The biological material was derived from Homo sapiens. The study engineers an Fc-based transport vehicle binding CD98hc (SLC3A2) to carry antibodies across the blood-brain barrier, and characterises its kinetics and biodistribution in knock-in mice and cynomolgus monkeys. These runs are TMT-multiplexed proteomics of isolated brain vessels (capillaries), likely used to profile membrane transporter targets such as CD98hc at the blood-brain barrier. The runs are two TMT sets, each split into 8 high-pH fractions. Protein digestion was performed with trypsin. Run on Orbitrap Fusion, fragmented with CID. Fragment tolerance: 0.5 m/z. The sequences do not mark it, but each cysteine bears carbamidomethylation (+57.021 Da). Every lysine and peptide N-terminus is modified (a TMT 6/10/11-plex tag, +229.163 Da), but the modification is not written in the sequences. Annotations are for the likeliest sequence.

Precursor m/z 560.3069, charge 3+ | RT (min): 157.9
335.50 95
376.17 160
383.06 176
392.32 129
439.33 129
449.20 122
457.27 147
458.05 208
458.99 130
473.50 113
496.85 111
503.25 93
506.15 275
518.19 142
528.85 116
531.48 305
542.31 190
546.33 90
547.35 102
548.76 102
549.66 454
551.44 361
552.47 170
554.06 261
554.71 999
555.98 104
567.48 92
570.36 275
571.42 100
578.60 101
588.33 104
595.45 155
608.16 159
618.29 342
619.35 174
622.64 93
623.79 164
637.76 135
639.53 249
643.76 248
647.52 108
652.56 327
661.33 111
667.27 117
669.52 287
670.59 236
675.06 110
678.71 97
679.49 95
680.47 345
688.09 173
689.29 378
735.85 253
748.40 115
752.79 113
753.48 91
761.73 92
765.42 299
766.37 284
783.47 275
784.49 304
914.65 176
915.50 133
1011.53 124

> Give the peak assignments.
b6 2+ = 392.32, b2-H2O = 439.33, b2 = 457.27, b7 2+ = 458.05, y4 = 503.25, b8 2+ = 531.48, prec-H2O 3+ = 554.71, b3 = 570.36, b3 iso1 = 571.42, y5 = 618.29, y5 iso1 = 619.35, b10 2+ = 639.53, b4 = 669.52, b11 2+ = 689.29, y6 = 765.42, b6 = 783.47

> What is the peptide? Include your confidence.
* LNLVGGMFDTVQR	99%

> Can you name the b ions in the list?
b2, b3, b4, b6, b7, b8, b10 and b11.